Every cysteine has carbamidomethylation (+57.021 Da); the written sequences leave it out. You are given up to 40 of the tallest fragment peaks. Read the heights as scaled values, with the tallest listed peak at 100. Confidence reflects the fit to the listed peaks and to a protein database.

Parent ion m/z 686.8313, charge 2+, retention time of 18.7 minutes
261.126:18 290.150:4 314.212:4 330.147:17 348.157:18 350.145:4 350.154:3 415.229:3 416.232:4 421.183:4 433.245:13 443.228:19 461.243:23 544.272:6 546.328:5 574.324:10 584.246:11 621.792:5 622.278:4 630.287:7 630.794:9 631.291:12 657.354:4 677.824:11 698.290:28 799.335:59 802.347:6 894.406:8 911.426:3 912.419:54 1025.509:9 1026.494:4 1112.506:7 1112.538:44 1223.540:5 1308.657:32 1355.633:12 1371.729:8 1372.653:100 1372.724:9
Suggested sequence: IM(+15.99)SILTNYMDR - 99%
Modifications: oxidation on M2; Monoisotopic mass: 1371.6527 Da; Explained intensity: 80%; Bonds covered: 8 of 10; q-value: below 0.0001; Protein match: Prepilin-type N-terminal cleavage/methylation domain-containing protein (Amuc_0745, B2UQ46); Protein positions: 100-110; Observed mass: 1371.648 Da; Order taken from the database: M9-R11
Assignments: 1372.65 = precursor | 799.34 = y6 | 912.42 = y7 | 1112.54 = y9 | 698.29 = y5 | 461.24 = b4 | 443.23 = b4-H2O | 348.16 = b3 | 261.13 = b2 | 330.15 = b3-H2O | 433.25 = a4 | 631.29 = y10(2+) iso2 | 584.25 = y4 | 677.82 = precursor-H2O(2+) | 574.32 = b5 | 630.79 = y10(2+) iso1 | 1025.51 = y8 | 894.41 = y7-H2O | 630.29 = y10(2+) | 546.33 = a5 | 657.35 = b6-H2O | 421.18 = y3

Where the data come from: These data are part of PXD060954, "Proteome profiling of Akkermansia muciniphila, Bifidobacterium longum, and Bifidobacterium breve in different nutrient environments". Source species: Akkermansia muciniphila ATCC BAA-835. Sample conditions: strain: ATCC BAA-835; treatment: monoculture; medium: BHI base medium; material: cell pellet; time: 24 h. The peptides result from digestion with trypsin. Recorded on timsTOF Pro.